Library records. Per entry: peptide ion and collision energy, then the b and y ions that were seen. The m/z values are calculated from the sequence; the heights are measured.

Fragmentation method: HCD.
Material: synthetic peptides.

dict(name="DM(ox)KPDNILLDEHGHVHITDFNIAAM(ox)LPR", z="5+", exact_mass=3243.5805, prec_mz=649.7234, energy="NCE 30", ms2=[(175.12,8.7,"y1"),(263.07,7.3,"b2"),(266.65,3.8,"y4²⁺"),(272.17,13.1,"y2"),(302.17,12.0,"y5²⁺"),(337.69,8.7,"y6²⁺"),(385.26,12.5,"y3"),(391.16,3.4,"b3"),(394.23,2.3,"y7²⁺"),(415.69,1.9,"b7²⁺"),(532.29,27.2,"y4"),(603.33,77.1,"y5"),(623.30,5.5,"b16³⁺"),(632.82,4.7,"y11²⁺"),(674.37,56.5,"y6"),(694.67,9.4,"b18³⁺"),(717.29,3.0,"b6"),(730.36,3.3,"y19³⁺"),(733.02,26.9,"b19³⁺"),(782.04,30.4,"b20³⁺"),(820.05,100.0,"b21³⁺"),(830.37,7.0,"b7"),(843.44,3.2,"y22³⁺"),(857.75,9.2,"b22³⁺"),(865.91,5.4,"b15²⁺"),(881.43,5.0,"b23³⁺"),(1172.55,3.0,"b20²⁺"),(1229.58,3.8,"b21²⁺")])

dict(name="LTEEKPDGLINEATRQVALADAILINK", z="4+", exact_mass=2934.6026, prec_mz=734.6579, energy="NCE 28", ms2=[(147.11,5.1,"y1"),(215.14,16.8,"b2"),(261.16,18.1,"y2"),(300.71,2.5,"y5²⁺"),(374.24,16.9,"y3"),(429.26,3.4,"y8²⁺"),(473.22,4.3,"b4"),(485.80,4.6,"y9²⁺"),(487.32,30.0,"y4"),(492.26,9.6,"b9²⁺"),(548.80,6.7,"b10²⁺"),(556.62,2.7,"b15³⁺"),(599.31,22.3,"b16³⁺"),(600.41,21.1,"y5"),(601.32,2.3,"b5"),(605.82,5.0,"b11²⁺"),(632.33,15.7,"b17³⁺"),(656.01,17.8,"b18³⁺"),(670.34,9.7,"b12²⁺"),(671.45,19.8,"y6"),(693.71,4.7,"b19³⁺"),(717.39,5.5,"b20³⁺"),(755.73,2.2,"b21³⁺"),(756.38,3.5,"b14²⁺"),(763.46,9.1,"y14²⁺"),(779.41,5.3,"b22³⁺"),(786.47,52.2,"y7"),(798.98,24.5,"y15²⁺"),(813.40,2.6,"b7"),(821.80,2.7,"y23³⁺"),(834.43,6.7,"b15²⁺"),(857.51,47.1,"y8"),(863.50,12.5,"y16²⁺"),(870.42,9.8,"b8"),(898.46,30.4,"b16²⁺"),(907.83,22.3,"y25³⁺"),(920.52,49.1,"y17²⁺"),(941.51,19.4,"y26³⁺"),(948.00,22.9,"b17²⁺"),(970.59,20.4,"y9"),(977.06,6.3,"y18²⁺"),(983.50,100.0,"b9"),(983.52,100.0,"b18²⁺"),(1040.06,19.5,"b19²⁺"),(1041.63,12.2,"y10"),(1075.58,3.1,"b20²⁺"),(1096.59,8.4,"b10"),(1133.09,6.3,"b21²⁺"),(1168.15,3.8,"y22²⁺"),(1225.15,2.7,"b23²⁺")])

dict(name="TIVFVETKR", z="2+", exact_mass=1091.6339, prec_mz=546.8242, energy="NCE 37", ms2=[(175.12,24.3,"y1"),(215.14,60.2,"b2"),(303.21,4.1,"y2"),(314.21,11.1,"b3"),(316.69,2.9,"y5²⁺"),(390.22,7.9,"y6²⁺"),(404.26,14.7,"y3"),(439.76,3.9,"y7²⁺"),(461.28,2.0,"b4"),(533.30,25.6,"y4"),(632.37,48.2,"y5"),(779.44,86.0,"y6"),(878.51,100.0,"y7"),(991.59,1.1,"y8")])

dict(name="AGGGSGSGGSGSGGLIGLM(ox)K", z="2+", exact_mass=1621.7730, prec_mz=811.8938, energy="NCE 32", ms2=[(129.07,6.7,"b2"),(147.11,23.2,"y1"),(186.09,11.8,"b3"),(243.11,10.8,"b4"),(294.15,46.6,"y2"),(330.14,12.9,"b5"),(387.16,5.9,"b6"),(407.23,13.8,"y3"),(464.25,100.0,"y4"),(474.19,8.1,"b7"),(577.34,36.8,"y5"),(690.42,6.9,"y6"),(747.44,11.9,"y7"),(776.38,7.8,"y19²⁺"),(804.46,29.0,"y8"),(891.50,11.6,"y9"),(948.52,35.4,"y10"),(1035.55,23.1,"y11"),(1046.45,12.3,"b15"),(1092.57,21.8,"y12"),(1149.59,40.4,"y13"),(1159.53,8.7,"b16"),(1236.63,15.9,"y14"),(1293.65,16.4,"y15"),(1380.68,6.2,"y16")])

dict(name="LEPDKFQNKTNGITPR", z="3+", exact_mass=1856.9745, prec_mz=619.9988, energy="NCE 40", ms2=[(175.12,22.3,"y1"),(243.13,15.1,"b2"),(272.17,25.7,"y2"),(329.19,3.5,"y6²⁺"),(429.72,2.1,"b7²⁺"),(486.30,4.4,"y4"),(543.32,100.0,"y5"),(657.37,4.8,"y6"),(702.39,1.6,"y12²⁺"),(758.42,5.9,"y7"),(842.44,1.4,"b15²⁺"),(858.44,4.6,"b7"),(886.51,1.7,"y8"),(1000.55,2.5,"y9"),(1128.61,1.6,"y10"),(1275.68,1.9,"y11")])

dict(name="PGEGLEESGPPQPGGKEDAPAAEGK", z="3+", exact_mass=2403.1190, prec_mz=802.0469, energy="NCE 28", ms2=[(147.11,8.4,"y1"),(155.08,16.4,"b2"),(204.13,39.8,"y2"),(284.12,23.0,"b3"),(333.18,12.5,"y3"),(341.15,16.2,"b4"),(404.21,9.8,"y4"),(444.21,1.3,"y9²⁺"),(454.23,23.4,"b5"),(475.25,3.2,"y5"),(508.26,2.9,"y10²⁺"),(536.77,4.8,"y11²⁺"),(565.28,8.4,"y12²⁺"),(572.30,24.9,"y6"),(583.27,20.9,"b6"),(613.80,100.0,"y13²⁺"),(643.34,21.3,"y7"),(677.83,1.1,"y14²⁺"),(712.31,15.0,"b7"),(726.36,6.4,"y15²⁺"),(758.37,10.9,"y8"),(759.37,3.6,"b16²⁺"),(774.89,31.5,"y16²⁺"),(799.35,10.1,"b8"),(803.40,22.9,"y17²⁺"),(823.89,3.8,"b17²⁺"),(846.91,24.8,"y18²⁺"),(856.37,32.2,"b9"),(881.40,5.1,"b18²⁺"),(887.41,13.5,"y9"),(911.43,15.9,"y19²⁺"),(916.92,3.2,"b19²⁺"),(953.42,5.9,"b10"),(975.96,18.8,"y20²⁺"),(1000.96,2.1,"b21²⁺"),(1015.51,1.9,"y10"),(1032.50,4.4,"y21²⁺"),(1036.48,1.9,"b22²⁺"),(1050.47,1.3,"b11"),(1061.01,8.5,"y22²⁺"),(1072.53,3.9,"y11"),(1101.00,2.8,"b23²⁺"),(1125.53,4.1,"y23²⁺"),(1129.55,6.2,"y12"),(1154.04,7.0,"y24²⁺"),(1178.53,23.2,"b12"),(1226.60,41.5,"y13"),(1389.63,1.0,"b15"),(1451.71,3.2,"y15"),(1548.77,1.1,"y16")])

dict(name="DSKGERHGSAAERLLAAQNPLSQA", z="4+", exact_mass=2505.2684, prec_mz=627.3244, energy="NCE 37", ms2=[(203.07,2.3,"b2"),(218.11,21.8,"y2"),(305.15,18.3,"y3"),(405.70,2.3,"b7²⁺"),(434.21,4.2,"b8²⁺"),(461.22,1.4,"b13³⁺"),(477.72,3.3,"b9²⁺"),(498.92,1.8,"b14³⁺"),(513.24,2.2,"b10²⁺"),(515.28,6.2,"y5"),(536.61,9.9,"b15³⁺"),(548.76,3.1,"b11²⁺"),(560.29,25.5,"b16³⁺"),(583.97,48.9,"b17³⁺"),(626.66,100.0,"b18³⁺"),(664.67,77.3,"b19³⁺"),(673.33,4.6,"b6"),(691.33,4.8,"b13²⁺"),(697.02,4.0,"b20³⁺"),(747.87,4.2,"b14²⁺"),(804.42,10.0,"b15²⁺"),(839.93,22.3,"b16²⁺"),(848.95,2.6,"y17²⁺"),(875.45,62.5,"b17²⁺"),(917.48,4.3,"y18²⁺"),(939.48,98.8,"b18²⁺"),(996.50,95.0,"b19²⁺")])

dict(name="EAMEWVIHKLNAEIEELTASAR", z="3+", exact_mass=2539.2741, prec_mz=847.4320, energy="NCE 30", ms2=[(175.12,18.3,"y1"),(201.09,50.0,"b2"),(332.13,23.3,"b3"),(333.19,7.2,"y3"),(404.23,24.1,"y4"),(461.17,17.2,"b4"),(505.27,54.0,"y5"),(618.36,45.5,"y6"),(647.25,16.8,"b5"),(676.34,6.0,"b11²⁺"),(746.32,8.8,"b6"),(747.40,49.0,"y7"),(772.92,21.8,"y14²⁺"),(776.38,9.1,"b13²⁺"),(841.45,74.6,"y15²⁺"),(876.44,100.0,"y8"),(897.99,36.5,"y16²⁺"),(947.52,32.4,"y17²⁺"),(989.53,55.1,"y9"),(1040.56,36.5,"y18²⁺"),(1105.08,22.5,"y19²⁺"),(1118.57,27.3,"y10"),(1170.60,8.1,"y20²⁺"),(1189.61,15.6,"y11"),(1303.65,38.0,"y12"),(1416.73,19.9,"y13")])